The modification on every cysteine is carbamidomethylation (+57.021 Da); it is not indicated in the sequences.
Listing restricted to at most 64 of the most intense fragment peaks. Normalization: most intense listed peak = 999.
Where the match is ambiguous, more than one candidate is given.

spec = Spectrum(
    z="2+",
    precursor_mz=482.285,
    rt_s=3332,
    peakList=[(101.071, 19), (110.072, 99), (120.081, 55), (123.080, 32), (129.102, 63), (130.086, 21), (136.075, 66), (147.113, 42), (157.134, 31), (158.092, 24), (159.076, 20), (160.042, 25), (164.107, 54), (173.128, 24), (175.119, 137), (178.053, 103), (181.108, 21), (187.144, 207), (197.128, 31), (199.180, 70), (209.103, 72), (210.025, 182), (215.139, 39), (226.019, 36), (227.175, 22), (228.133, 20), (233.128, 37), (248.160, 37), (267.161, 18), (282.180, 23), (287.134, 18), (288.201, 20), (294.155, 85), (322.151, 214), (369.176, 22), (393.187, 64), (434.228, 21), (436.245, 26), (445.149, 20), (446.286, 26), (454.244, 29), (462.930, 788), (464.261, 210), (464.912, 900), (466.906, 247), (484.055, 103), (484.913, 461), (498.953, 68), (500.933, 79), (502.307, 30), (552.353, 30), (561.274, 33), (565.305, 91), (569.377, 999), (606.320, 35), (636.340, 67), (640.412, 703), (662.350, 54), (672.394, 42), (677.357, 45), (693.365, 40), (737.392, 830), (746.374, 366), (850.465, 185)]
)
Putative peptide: ILTANIYR (prob. 50%); alternatively LITANLYR (prob. 50%)
Neutral mass: 962.555 Da
Peak assignments for the leading candidate: 737.392 y(6), 850.465 y(7), 175.119 y(1), 565.305 y(4), 199.180 a(2), 636.340 y(5), 136.075 immonium Y, 158.092 y(1)-17, 227.175 b(2)

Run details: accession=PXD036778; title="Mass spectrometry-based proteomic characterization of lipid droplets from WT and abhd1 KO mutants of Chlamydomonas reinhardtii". Taxonomy: Chlamydomonas reinhardtii. Lipid droplets isolated by sucrose gradient flotation from French-press lysed N-starved cells, detergent and salt washed, trypsin digested, nanoLC-MS/MS on Q Exactive HF, label-free. Sample details: material: isolated lipid droplets; treatment: nitrogen starvation; genotype: wild type. Peptides were generated by digestion with trypsin. Spectra from Q Exactive HF.